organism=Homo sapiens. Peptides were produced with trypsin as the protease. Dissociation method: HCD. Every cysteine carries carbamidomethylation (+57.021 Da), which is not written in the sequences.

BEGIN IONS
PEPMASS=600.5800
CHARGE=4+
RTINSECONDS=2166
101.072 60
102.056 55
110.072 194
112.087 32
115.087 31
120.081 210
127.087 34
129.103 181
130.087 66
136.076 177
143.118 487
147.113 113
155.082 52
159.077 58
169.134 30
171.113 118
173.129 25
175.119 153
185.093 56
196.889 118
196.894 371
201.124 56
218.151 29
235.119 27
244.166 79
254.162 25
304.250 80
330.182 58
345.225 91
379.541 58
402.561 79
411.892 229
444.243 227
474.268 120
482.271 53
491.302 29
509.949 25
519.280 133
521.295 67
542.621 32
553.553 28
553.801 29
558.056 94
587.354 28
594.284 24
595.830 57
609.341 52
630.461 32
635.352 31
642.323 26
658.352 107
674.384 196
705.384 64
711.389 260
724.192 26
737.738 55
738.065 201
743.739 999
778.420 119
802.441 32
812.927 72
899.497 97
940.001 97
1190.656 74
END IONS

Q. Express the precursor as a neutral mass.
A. 2398.291 Da = 4 × (m/z − 1.00728).

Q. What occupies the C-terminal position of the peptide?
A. R = arginine.

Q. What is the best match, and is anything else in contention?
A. GLPPRPPSHNRPPPPQSLEGLR (90%)

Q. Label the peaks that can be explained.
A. y1 +R 175.119 | y3 +GL 345.225 | y4 +E 474.268 | y5 +L 587.354 | y6 +S 674.384 | y8 +PQ 899.497 | y11 +PPP 1190.656 | y11²⁺ 595.830 | y17²⁺ 940.001 | y19³⁺ +PR 711.389 | y20³⁺ +P 743.739 | y20⁴⁺ 558.056 | b2 +GL 171.113 | a2 143.118 | int. SL-CO 173.129 | int. PS 185.093 | int. SL 201.124 | int. PR 254.162 | Imm-Q 101.072 | Imm-E 102.056 | Imm-H 110.072 | Imm-R-NH3 112.087